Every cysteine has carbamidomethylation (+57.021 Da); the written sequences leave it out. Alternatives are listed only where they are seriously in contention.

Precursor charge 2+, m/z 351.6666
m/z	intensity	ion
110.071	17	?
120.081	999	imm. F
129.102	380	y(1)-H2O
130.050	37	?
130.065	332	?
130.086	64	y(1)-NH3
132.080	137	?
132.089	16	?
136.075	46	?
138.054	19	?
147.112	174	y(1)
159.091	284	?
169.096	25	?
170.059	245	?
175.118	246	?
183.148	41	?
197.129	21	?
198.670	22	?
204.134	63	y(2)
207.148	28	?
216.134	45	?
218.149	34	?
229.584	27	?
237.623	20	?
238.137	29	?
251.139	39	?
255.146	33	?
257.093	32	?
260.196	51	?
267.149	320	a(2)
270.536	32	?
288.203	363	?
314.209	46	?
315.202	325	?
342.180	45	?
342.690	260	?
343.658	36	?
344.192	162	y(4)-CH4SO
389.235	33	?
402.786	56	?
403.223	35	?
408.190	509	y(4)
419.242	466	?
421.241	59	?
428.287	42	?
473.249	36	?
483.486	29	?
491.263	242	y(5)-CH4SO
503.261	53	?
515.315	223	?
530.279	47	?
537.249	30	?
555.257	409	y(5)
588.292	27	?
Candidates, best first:
  FFGM(ox)GK 95%
Monoisotopic mass: 701.3207 Da
Matched intensity: 45%
Backbone bonds with an ion: 4 of 5
Protein: C-Jun-amino-terminal kinase-interacting protein 3 (MAPK8IP3, Q9UPT6)
Species: Homo sapiens
Order not fixed by the main ion series: G3-M4

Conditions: The sample was prepared from Homo sapiens. Fragmentation type: HCD.